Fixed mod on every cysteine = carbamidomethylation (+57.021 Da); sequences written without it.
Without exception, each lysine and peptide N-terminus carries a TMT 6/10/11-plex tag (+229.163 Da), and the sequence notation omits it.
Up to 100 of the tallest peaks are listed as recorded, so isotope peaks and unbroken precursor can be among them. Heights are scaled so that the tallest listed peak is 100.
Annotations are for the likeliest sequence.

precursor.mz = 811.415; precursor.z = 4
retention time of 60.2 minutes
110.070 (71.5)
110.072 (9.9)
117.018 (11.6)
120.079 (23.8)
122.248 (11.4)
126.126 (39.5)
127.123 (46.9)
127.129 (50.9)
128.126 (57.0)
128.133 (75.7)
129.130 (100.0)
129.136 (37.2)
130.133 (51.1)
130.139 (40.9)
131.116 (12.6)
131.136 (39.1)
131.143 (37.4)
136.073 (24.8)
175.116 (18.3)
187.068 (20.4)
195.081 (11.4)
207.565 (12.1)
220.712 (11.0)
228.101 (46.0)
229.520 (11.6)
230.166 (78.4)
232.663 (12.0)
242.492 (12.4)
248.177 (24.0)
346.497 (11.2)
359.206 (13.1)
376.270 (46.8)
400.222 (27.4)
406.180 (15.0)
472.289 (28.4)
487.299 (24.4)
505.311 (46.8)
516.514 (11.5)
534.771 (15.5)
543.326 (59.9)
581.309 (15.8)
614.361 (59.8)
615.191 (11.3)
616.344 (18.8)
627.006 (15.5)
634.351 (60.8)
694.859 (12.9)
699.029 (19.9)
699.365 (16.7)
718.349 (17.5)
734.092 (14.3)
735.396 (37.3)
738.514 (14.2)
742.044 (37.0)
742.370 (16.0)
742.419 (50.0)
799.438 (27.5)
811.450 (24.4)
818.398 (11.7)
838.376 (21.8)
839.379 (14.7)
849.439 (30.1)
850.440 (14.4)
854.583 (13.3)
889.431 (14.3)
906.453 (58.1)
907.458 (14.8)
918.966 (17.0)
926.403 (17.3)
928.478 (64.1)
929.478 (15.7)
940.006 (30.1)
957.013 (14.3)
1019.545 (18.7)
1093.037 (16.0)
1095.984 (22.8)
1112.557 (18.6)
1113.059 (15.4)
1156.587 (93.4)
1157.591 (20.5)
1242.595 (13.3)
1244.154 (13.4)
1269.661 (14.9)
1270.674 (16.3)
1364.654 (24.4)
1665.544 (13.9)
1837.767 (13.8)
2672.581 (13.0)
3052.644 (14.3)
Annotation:
- 129.130: reporter
- 1156.587: b9
- 230.166: whole tag
- 128.133: reporter
- 110.070: immonium H
- 928.478: b7
- 634.351: y3
- 543.326: b3
- 614.361: b4
- 906.453: y6
- 128.126: reporter
- 130.133: reporter
- 127.129: reporter
- 742.419: b5
- 127.123: reporter
- 376.270: y1
- 505.311: y2
- 130.139: reporter
- 126.126: reporter
- 131.136: reporter
- 131.143: reporter
- 735.396: y4
- 129.136: reporter
- 742.044: b16+++
- 940.006: b13++
- 849.439: y5
- 472.289: b2
- 799.438: b6
- 1364.654: y10
- 487.299: y2-H2O
- 1157.591: b9 M+1
- 187.068: internal-GE
- 699.029: b15+++
- 616.344: y3-H2O
- 1019.545: y7
- 1112.557: b16++
- 918.966: y12++
- 699.365: b15+++ M+1
- 1270.674: b10 M+1
- 1093.037: y15-NH3++
- 929.478: b7 M+1
- 627.006: b13+++
- 1113.059: b16++ M+1
- 1269.661: b10
- 907.458: y6 M+1
- 850.440: y5 M+1
- 889.431: y6-NH3
- 359.206: b1
- 694.859: b11-H2O++
Best match: ELAAQGELDLHKN[Deamidated]SEELGNTEEK 0.99
PTMs: deamidation on N13; Molecular formula: C130[13C]12H231N32[15N]3O50; Calculated mass: 3241.6923 Da; Matched intensity: 74%; Protein match: Dual specificity calcium/calmodulin-dependent 3',5'-cyclic nucleotide phosphodiesterase 1A (Pde1a, Q61481)

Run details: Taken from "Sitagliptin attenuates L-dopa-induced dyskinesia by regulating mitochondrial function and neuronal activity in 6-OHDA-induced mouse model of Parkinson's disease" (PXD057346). Organism(s): Mus musculus. Recorded for this sample: run type: fraction series; material: striatum; mixed conditions: vehicle + L-dopa and sitagliptin + L-dopa; fraction: fraction 03. Protease: trypsin. Precursors were fragmented using HCD; instrument: Orbitrap Exploris 240.